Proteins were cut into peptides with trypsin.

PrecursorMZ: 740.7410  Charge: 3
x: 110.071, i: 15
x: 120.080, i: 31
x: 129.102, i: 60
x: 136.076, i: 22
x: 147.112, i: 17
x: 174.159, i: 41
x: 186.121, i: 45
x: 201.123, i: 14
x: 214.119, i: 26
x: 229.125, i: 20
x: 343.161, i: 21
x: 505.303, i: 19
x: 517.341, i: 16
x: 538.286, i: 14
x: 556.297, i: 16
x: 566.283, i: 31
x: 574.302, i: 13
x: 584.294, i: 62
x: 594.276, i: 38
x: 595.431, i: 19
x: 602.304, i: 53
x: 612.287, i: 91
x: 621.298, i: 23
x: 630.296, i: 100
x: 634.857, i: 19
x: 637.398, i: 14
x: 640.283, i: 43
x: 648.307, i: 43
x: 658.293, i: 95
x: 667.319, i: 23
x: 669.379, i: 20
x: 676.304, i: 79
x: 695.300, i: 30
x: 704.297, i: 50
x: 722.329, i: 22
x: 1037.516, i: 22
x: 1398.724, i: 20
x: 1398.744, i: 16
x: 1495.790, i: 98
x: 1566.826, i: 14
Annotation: 147.112 (y1 +K), 1398.744 (y13), 1495.790 (y14 +P), 1566.826 (y15 +A), 214.119 (b2 +NV), 343.161 (b3 +E), 129.102 (y1-H2O), 186.121 (a2), 110.071 (imm H), 136.076 (imm Y)
Best hit: NVEVVIAPPAAYLDHAVSLNK
Conf.: medium, 80%